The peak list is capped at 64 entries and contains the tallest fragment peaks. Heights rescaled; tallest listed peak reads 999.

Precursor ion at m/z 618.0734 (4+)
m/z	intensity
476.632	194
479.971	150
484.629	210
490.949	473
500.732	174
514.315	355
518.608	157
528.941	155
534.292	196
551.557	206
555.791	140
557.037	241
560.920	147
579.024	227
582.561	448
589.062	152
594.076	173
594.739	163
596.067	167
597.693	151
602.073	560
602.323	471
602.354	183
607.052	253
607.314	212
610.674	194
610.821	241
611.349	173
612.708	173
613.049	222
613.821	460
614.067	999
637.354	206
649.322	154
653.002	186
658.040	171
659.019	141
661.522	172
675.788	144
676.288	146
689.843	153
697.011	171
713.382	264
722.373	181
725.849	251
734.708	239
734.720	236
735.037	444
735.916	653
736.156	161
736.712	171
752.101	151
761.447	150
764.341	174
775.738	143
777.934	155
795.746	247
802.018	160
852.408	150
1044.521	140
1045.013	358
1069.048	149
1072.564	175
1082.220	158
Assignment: SGTSYKDLM(ox)PHDLARAALSGLLH
Confidence: 60%
Measured neutral mass: 2468.264 Da
Matched peaks:
476.632	194	n/a
479.971	150	n/a
484.629	210	n/a
490.949	473	y14(3+)
500.732	174	n/a
514.315	355	n/a
518.608	157	n/a
528.941	155	n/a
534.292	196	n/a
551.557	206	n/a
555.791	140	n/a
557.037	241	n/a
560.920	147	n/a
579.024	227	n/a
582.561	448	n/a
589.062	152	n/a
594.076	173	n/a
594.739	163	n/a
596.067	167	n/a
597.693	151	n/a
602.073	560	precursor-64(4+)
602.323	471	precursor-64(4+) iso1
602.354	183	n/a
607.052	253	n/a
607.314	212	n/a
610.674	194	n/a
610.821	241	n/a
611.349	173	n/a
612.708	173	n/a
613.049	222	n/a
613.821	460	precursor-17(4+)
614.067	999	precursor-17(4+) iso1
637.354	206	n/a
649.322	154	n/a
653.002	186	n/a
658.040	171	n/a
659.019	141	n/a
661.522	172	n/a
675.788	144	n/a
676.288	146	n/a
689.843	153	n/a
697.011	171	n/a
713.382	264	n/a
722.373	181	n/a
725.849	251	n/a
734.708	239	n/a
734.720	236	n/a
735.037	444	n/a
735.916	653	y14(2+)
736.156	161	n/a
736.712	171	n/a
752.101	151	n/a
761.447	150	n/a
764.341	174	n/a
775.738	143	y21(3+)
777.934	155	n/a
795.746	247	n/a
802.018	160	n/a
852.408	150	b8
1044.521	140	b20(2+)
1045.013	358	n/a
1069.048	149	y19(2+)
1072.564	175	n/a
1082.220	158	n/a

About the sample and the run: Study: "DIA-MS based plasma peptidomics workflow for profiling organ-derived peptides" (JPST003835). Material from Mus musculus was analysed. Sample conditions: material: liver; extract: endogenous peptide extract. Keep in mind that nobody digested this sample with a protease before measuring it. Mass spectrometer: timsTOF HT.